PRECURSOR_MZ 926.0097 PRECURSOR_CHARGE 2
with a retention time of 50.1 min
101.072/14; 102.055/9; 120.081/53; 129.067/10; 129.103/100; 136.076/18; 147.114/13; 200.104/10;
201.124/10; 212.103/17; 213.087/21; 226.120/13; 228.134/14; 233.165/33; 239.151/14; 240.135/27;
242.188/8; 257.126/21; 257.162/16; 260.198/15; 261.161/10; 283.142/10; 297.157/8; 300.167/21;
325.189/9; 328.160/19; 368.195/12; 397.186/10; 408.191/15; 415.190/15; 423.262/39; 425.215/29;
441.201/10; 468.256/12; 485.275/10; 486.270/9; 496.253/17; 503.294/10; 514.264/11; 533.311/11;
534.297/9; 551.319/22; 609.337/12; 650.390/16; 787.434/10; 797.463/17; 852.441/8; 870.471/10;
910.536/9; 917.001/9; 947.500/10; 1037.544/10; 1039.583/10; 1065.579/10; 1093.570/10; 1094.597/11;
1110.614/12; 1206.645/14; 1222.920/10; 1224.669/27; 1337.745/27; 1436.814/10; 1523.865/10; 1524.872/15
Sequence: GAAGASVLNAELFVQKYL
Match probability: 95%
Modified residues: none
Chemical formula: C85H135N21O25
Theoretical neutral mass: 1849.9938 Da
Bond coverage: 14 of 17
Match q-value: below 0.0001
Stretches of unproven order: G1-A2, K16-L18
Assignments:
| m/z | ion |
|---|---|
| 101.072 | a2 |
| 102.055 | immonium E |
| 120.081 | immonium F |
| 129.067 | b2 |
| 136.076 | immonium Y |
| 200.104 | b3 |
| 228.134 | internal LN |
| 233.165 | internal LF-CO |
| 257.126 | b4 |
| 257.162 | internal QK |
| 261.161 | internal LF |
| 300.167 | a5 |
| 328.160 | b5 |
| 397.186 | b6-H2O |
| 415.190 | b6 |
| 423.262 | y3 |
| 486.270 | a7 |
| 496.253 | b7-H2O |
| 514.264 | b7 |
| 533.311 | y4-H2O |
| 534.297 | y4-NH3 |
| 551.319 | y4 |
| 609.337 | b8-H2O |
| 650.390 | y5 |
| 797.463 | y6 |
| 910.536 | y7 |
| 917.001 | precursor-H2O^2 |
| 1037.544 | b12-NH3 |
| 1039.583 | y8 |
| 1110.614 | y9 |
| 1206.645 | y10-H2O |
| 1224.669 | y10 |
| 1337.745 | y11 |
| 1436.814 | y12 |
| 1523.865 | y13 |
| 1524.872 | y13+i |

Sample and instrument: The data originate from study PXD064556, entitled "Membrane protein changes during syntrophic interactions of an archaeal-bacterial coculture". Species in the dataset: Nitratidesulfovibrio vulgaris str. Hildenborough and Methanococcus maripaludis S2. Protease: trypsin. Instrument used: Orbitrap Exploris 480. Fragmentation used: HCD.